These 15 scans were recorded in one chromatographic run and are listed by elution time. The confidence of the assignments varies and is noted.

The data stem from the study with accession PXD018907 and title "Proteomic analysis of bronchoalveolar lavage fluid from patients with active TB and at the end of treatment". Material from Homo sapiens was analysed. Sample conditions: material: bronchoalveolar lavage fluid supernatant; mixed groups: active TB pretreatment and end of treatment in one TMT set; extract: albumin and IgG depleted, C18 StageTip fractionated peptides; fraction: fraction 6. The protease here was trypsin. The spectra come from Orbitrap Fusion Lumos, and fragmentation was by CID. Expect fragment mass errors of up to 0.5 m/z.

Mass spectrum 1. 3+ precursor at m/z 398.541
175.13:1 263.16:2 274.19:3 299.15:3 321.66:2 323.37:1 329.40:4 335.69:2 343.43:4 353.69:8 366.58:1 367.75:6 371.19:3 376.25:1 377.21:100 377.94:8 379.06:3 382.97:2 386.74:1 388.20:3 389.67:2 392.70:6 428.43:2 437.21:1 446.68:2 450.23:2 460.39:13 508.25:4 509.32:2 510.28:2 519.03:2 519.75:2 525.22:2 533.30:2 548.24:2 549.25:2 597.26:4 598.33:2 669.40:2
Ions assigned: 274.19 [y2], 460.39 [y3], 450.23 [b2], 367.75 [b4(2+)]
Leading candidate: (tmt)-YGM(ox)HWVR
Posterior probability: 85%

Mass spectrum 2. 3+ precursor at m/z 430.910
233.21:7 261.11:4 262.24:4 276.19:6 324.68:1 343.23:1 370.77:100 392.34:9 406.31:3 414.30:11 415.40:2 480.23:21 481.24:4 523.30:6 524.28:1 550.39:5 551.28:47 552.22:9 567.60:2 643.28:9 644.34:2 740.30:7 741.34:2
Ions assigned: 480.23 [y4], 643.28 [y5], 740.30 [y6], 370.77 [y6(2+)], 343.23 [b1], 414.30 [b2], 551.28 [b3], 523.30 [a3], 415.40 [b2 M+1], 481.24 [y4 M+1], 552.22 [b3 M+1], 644.34 [y5 M+1], 741.34 [y6 M+1]
Leading candidate: (tmt)-LAHPYGFTR
Posterior probability: 99%

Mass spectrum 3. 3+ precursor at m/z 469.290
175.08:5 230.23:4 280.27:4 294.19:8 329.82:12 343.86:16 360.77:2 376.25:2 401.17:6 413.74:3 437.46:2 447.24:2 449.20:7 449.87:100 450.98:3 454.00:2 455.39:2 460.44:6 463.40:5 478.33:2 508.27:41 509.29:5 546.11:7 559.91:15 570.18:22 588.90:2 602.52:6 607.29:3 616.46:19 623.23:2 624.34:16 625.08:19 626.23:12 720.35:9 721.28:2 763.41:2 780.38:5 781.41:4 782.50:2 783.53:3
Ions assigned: 175.08 [y1], 508.27 [y4], 623.23 [y5], 720.35 [y6], 360.77 [y6(2+)], 343.86 [b2(2+)], 783.53 [b3], 449.87 [b4(2+)], 478.33 [b5(2+)], 559.91 [b6(2+)], 616.46 [b7(2+)], 509.29 [y4 M+1], 721.28 [y6 M+1]
Leading candidate: (tmt)-K(tmt)VPN(deam)GYLR
Posterior probability: 98%

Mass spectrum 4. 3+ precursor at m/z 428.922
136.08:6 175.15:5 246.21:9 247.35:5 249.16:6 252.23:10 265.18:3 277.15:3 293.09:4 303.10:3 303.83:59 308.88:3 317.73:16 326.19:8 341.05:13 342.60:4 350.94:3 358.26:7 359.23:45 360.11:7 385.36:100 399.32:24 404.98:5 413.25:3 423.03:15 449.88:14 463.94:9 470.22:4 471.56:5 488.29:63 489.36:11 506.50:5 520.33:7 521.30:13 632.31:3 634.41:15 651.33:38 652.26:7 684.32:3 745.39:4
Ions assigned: 175.15 [y1], 246.21 [y2], 359.23 [y3], 488.29 [y4], 651.33 [y5], 326.19 [y5(2+)], 521.30 [b2], 634.41 [b3], 399.32 [b4(2+)], 463.94 [b5(2+)], 520.33 [b6(2+)], 470.22 [y4-H2O], 252.23 [b2-H2O(2+)], 317.73 [b3(2+) or y5-NH3(2+)], 423.03 [precursor-H2O(3+)], 136.08 [Imm-Y], 360.11 [y3 M+1], 489.36 [y4 M+1], 652.26 [y5 M+1]
Leading candidate: K(tmt)YLYEIAR
Posterior probability: 70%
Not ruled out: (tmt)-KYLYEIAR (confidence 20%)
Same sequence; the site is what is uncertain.

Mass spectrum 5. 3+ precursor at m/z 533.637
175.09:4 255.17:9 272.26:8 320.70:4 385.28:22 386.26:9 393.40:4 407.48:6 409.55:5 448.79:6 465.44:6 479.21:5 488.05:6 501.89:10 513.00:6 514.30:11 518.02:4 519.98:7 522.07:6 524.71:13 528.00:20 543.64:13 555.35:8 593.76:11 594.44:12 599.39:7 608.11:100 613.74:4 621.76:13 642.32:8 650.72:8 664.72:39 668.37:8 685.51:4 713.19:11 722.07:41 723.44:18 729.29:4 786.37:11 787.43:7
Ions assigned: 175.09 [y1], 272.26 [y2], 385.28 [y3], 514.30 [y4], 642.32 [y5], 729.29 [y6], 786.37 [y7], 685.51 [b3], 479.21 [b6(2+)], 543.64 [b7(2+)], 608.11 [b8(2+)], 664.72 [b9(2+)], 713.19 [b10(2+)], 255.17 [y2-NH3], 448.79 [y8-H2O(2+)], 555.35 [b2-NH3], 668.37 [b3-NH3], 528.00 [precursor-H2O(3+)], 787.43 [y7 M+1]
Leading candidate: (tmt)-RWLQGSQELPR
Posterior probability: 99%

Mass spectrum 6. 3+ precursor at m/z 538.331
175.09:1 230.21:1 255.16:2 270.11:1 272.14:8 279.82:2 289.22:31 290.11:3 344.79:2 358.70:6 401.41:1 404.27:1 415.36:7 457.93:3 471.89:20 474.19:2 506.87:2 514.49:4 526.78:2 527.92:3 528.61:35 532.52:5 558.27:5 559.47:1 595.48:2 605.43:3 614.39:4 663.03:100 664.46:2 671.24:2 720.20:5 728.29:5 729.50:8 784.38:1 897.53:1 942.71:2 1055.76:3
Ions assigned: 289.22 [y2], 558.27 [y5], 671.24 [y6], 897.53 [y8], 358.70 [b2(2+)], 415.36 [b3(2+)], 942.71 [b4], 471.89 [b4(2+)], 1055.76 [b5], 528.61 [b5(2+)], 605.43 [b7(2+)], 663.03 [b8(2+)], 720.20 [b9(2+)], 272.14 [y2-NH3], 532.52 [precursor-H2O(3+)]
Leading candidate: (tmt)-K(tmt)ELLLPGN(deam)NR
Posterior probability: 98%

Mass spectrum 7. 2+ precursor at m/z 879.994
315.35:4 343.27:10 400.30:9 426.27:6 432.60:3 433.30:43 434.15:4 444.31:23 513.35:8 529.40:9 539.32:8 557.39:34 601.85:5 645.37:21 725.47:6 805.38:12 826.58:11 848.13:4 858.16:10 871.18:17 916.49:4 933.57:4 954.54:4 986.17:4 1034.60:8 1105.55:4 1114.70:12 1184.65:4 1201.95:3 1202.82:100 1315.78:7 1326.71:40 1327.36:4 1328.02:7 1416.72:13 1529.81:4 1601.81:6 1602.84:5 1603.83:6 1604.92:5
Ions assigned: 433.30 [y2], 645.37 [y4], 805.38 [y5], 933.57 [y6], 1034.60 [y7], 1105.55 [y8], 1202.82 [y9], 601.85 [y9(2+)], 1315.78 [y10], 1416.72 [y11], 343.27 [b1], 444.31 [b2], 557.39 [b3], 725.47 [b5], 826.58 [b6], 954.54 [b7], 1114.70 [b8], 1326.71 [b10], 916.49 [y6-NH3], 1184.65 [y9-H2O], 426.27 [b2-H2O], 539.32 [b3-H2O], 315.35 [a1], 529.40 [a3], 871.18 [precursor-H2O(2+)], 434.15 [y2 M+1]
Leading candidate: (tmt)-LTLPATQC(cam)PDGK(tmt)
Posterior probability: 99%

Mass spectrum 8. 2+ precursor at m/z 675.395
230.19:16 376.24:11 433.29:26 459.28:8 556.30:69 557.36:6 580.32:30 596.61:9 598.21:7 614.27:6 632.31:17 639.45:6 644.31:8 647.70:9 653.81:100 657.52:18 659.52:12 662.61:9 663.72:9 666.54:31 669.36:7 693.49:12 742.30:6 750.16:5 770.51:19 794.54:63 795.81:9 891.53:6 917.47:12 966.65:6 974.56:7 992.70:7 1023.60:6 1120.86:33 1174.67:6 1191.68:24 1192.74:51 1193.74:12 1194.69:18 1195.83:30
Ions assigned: 376.24 [y1], 433.29 [y2], 580.32 [y3], 693.49 [y4], 794.54 [y5], 966.65 [y7], 1023.60 [y8], 556.30 [b4], 657.52 [b5], 770.51 [b6], 917.47 [b7], 974.56 [b8], 891.53 [y6-H2O], 639.45 [b5-H2O], 666.54 [precursor-H2O(2+)], 557.36 [b4 M+1]
Leading candidate: (tmt)-PGGDTIFGK(tmt)
Posterior probability: 99%

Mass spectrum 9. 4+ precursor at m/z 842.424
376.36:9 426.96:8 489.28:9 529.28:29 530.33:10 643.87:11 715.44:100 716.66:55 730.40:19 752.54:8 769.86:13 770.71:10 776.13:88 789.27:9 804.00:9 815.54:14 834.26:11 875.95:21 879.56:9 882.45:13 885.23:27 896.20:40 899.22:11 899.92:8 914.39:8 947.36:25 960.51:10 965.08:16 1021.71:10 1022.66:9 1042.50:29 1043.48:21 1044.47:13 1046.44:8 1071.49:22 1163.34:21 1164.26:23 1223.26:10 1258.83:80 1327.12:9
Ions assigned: 376.36 [y1], 489.28 [y2], 715.44 [y4], 426.96 [y5(2+)], 752.54 [y11(2+)], 896.20 [y14(2+)], 1021.71 [y16(2+)], 1163.34 [y18(2+)], 776.13 [y18(3+)], 529.28 [b3], 914.39 [b7], 1042.50 [b8], 530.33 [b3 M+1], 1043.48 [b8 M+1]
Leading candidate: (tmt)-SVLPGC(cam)AQPWNHGETFTC(cam)TAAHPELK(tmt)
Posterior probability: 90%

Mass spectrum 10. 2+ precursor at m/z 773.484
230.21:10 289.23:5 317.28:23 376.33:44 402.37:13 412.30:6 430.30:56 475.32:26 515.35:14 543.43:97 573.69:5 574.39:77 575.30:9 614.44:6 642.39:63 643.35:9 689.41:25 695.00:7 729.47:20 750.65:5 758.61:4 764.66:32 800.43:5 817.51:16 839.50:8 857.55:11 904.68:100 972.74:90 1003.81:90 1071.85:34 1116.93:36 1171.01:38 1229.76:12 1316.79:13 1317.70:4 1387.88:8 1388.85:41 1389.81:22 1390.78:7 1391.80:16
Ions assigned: 376.33 [y1], 475.32 [y2], 574.39 [y3], 689.41 [y4], 817.51 [y5], 904.68 [y6], 1003.81 [y7], 1116.93 [y8], 1229.76 [y9], 317.28 [b1], 430.30 [b2], 543.43 [b3], 642.39 [b4], 729.47 [b5], 857.55 [b6], 972.74 [b7], 1071.85 [b8], 800.43 [y5-NH3], 412.30 [b2-H2O], 839.50 [b6-H2O], 289.23 [a1], 402.37 [a2], 515.35 [a3], 614.44 [a4], 764.66 [precursor-H2O(2+)], 575.30 [y3 M+1], 643.35 [b4 M+1]
Leading candidate: (tmt)-SLIVSQDVVK(tmt)
Posterior probability: 99%

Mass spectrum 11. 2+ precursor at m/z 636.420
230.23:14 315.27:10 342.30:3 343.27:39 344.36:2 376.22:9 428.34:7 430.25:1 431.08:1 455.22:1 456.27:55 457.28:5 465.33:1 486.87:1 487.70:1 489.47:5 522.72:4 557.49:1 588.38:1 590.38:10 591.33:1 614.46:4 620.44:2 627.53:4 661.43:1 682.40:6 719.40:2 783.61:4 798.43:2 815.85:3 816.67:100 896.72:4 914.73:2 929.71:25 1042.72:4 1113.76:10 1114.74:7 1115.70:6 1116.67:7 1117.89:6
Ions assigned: 376.22 [y1], 489.47 [y2], 590.38 [y3], 719.40 [y4], 816.67 [y5], 929.71 [y6], 343.27 [b1], 456.27 [b2], 682.40 [b4], 783.61 [b5], 896.72 [b6], 315.27 [a1], 428.34 [a2], 627.53 [precursor-H2O(2+)], 457.28 [b2 M+1], 591.33 [y3 M+1]
Leading candidate: (tmt)-LLPETLK(tmt)
Posterior probability: 99%

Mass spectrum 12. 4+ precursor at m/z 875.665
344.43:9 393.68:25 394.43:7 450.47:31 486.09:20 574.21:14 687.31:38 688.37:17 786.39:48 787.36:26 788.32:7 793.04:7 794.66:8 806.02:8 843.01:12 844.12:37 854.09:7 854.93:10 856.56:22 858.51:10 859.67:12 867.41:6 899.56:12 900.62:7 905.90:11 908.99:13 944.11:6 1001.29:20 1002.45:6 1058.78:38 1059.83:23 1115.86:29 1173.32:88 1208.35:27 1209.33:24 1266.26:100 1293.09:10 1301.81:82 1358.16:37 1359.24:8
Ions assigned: 794.66 [y13(2+)], 944.11 [y16(2+)], 1001.29 [y17(2+)], 1058.78 [y18(2+)], 1208.35 [y21(2+)], 806.02 [y21(3+)], 844.12 [y22(3+)], 574.21 [b3], 687.31 [b4], 344.43 [b4(2+)], 786.39 [b5], 393.68 [b5(2+)], 450.47 [b6(2+)], 843.01 [b14(2+)], 688.37 [b4 M+1], 787.36 [b5 M+1]
Leading candidate: (tmt)-SPC(cam)IVLADADLDNAVEFAHHGVFYHQGQC(cam)
Posterior probability: 90%

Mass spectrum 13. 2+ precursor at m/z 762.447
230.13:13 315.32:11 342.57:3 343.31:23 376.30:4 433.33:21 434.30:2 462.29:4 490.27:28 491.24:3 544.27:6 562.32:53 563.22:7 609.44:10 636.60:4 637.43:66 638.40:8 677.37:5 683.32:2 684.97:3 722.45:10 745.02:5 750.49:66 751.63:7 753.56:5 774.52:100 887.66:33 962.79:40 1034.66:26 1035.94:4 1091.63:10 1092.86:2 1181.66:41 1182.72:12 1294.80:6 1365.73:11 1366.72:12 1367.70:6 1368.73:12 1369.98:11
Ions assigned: 376.30 [y1], 433.33 [y2], 562.32 [y3], 677.37 [y4], 774.52 [y5], 887.66 [y6], 1034.66 [y7], 1181.66 [y8], 343.31 [b1], 490.27 [b2], 637.43 [b3], 750.49 [b4], 1091.63 [b7], 544.27 [y3-H2O], 315.32 [a1], 462.29 [a2], 609.44 [a3], 722.45 [a4], 753.56 [precursor-H2O(2+)], 434.30 [y2 M+1], 491.24 [b2 M+1], 563.22 [y3 M+1], 638.40 [b3 M+1], 751.63 [b4 M+1], 1182.72 [y8 M+1]
Leading candidate: (tmt)-IFFLPDEGK(tmt)
Posterior probability: 99%

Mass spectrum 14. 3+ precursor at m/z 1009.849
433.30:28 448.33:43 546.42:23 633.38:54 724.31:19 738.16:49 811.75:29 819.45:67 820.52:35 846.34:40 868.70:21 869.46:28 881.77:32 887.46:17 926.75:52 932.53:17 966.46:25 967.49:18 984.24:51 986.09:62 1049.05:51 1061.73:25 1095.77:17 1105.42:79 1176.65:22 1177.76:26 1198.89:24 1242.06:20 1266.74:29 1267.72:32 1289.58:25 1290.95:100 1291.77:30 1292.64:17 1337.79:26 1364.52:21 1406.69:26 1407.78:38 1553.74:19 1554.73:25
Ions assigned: 433.30 [y2], 546.42 [y3], 633.38 [y4], 819.45 [y5], 932.53 [y6], 1061.73 [y7], 1176.65 [y8], 1406.69 [y10], 1553.74 [y11], 846.34 [y12(2+)], 881.77 [y13(2+)], 1290.95 [y22(2+)], 1364.52 [y23(2+)], 448.33 [b2], 966.46 [b8], 1266.74 [b11], 1337.79 [b12], 738.16 [b13(2+)], 811.75 [b14(2+)], 926.75 [b16(2+)], 984.24 [b17(2+)], 1105.42 [b19(2+)], 1242.06 [y21(2+) or b21(2+)], 1289.58 [b22-H2O(2+) or b22-NH3(2+)], 820.52 [y5 M+1]
Leading candidate: (tmt)-AFPPGPGIQGDAHFDDDELWSLGK(tmt)
Posterior probability: 99%

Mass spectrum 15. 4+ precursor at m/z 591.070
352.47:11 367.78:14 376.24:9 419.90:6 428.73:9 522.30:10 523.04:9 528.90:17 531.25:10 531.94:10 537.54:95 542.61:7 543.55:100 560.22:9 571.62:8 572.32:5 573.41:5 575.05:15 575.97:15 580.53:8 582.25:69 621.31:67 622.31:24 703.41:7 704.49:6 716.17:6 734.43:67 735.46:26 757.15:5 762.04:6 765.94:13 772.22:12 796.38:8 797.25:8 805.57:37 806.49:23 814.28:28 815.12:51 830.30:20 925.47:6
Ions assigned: 376.24 [y1], 703.41 [y4], 352.47 [y4(2+)], 428.73 [y5(2+)], 765.94 [y11(2+)], 814.28 [y12(2+)], 522.30 [b2], 621.31 [b3], 734.43 [b4], 830.30 [b12(2+)], 805.57 [y12-H2O(2+)], 622.31 [b3 M+1], 735.46 [b4 M+1]
Leading candidate: (tmt)-EYVLPSFEVIVEPTEK(tmt), carrying an aluminium ion in place of three protons (+23.958 Da) at an undetermined site
Posterior probability: 40%